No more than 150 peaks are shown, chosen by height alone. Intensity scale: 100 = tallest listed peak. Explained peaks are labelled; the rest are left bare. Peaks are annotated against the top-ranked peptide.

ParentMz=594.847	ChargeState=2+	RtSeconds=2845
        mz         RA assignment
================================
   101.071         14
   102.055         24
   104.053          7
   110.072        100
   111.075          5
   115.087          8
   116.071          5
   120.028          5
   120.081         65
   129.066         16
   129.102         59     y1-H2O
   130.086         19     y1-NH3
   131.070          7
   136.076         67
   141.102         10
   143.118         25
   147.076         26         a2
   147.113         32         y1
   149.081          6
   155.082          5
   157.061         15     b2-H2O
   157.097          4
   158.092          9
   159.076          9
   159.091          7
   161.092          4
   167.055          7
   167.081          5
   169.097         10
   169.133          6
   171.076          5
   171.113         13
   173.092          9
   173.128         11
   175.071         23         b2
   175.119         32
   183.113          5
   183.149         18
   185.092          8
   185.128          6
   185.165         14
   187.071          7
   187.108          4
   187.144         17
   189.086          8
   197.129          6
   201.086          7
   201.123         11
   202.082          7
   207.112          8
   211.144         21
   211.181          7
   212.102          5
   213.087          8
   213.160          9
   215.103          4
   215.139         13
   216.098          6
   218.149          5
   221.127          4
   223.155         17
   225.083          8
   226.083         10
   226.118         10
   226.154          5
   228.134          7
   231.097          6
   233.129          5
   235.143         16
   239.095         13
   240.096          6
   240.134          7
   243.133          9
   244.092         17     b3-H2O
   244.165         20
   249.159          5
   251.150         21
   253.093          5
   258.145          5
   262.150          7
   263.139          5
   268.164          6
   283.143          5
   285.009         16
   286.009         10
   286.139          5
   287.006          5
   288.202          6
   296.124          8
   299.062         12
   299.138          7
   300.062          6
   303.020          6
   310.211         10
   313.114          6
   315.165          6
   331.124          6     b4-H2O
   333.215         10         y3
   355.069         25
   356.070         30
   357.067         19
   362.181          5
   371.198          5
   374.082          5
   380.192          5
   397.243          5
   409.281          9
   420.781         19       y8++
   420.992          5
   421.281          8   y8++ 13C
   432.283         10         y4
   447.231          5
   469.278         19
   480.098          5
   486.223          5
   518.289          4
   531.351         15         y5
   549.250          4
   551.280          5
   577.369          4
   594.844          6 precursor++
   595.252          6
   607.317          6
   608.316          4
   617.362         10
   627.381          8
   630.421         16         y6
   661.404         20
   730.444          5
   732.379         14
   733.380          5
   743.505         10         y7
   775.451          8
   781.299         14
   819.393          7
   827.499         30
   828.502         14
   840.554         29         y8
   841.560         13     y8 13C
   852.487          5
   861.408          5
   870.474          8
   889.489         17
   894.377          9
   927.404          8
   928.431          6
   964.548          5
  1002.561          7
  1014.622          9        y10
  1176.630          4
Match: SSSSPLVVVSVK, 99%
Modifications: none; Monoisotopic mass: 1187.6762 Da; Matched intensity: 20%; Bond coverage: 8 of 11; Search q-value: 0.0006; Protein match: RAD51-associated protein 1 (RAD51AP1, Q96B01); Location: 315-326; Neutral mass: 1187.679 Da
Apparently also in the isolation window: HLEINPDHPIVETLR (3+), giving 175.119 [y1]; 251.150 [b2]; 288.202 [y2]; 380.192 [b3]; 607.317 [b5]; 617.362 [y5]; 730.444 [y6]; 827.499 [y7]

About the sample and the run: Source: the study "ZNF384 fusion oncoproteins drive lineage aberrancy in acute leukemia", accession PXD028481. Sample species: Homo sapiens. The sample: extract: RIME chromatin immunoprecipitation. Peptides were generated by digestion with trypsin. Spectra from Q Exactive, fragmentation method HCD.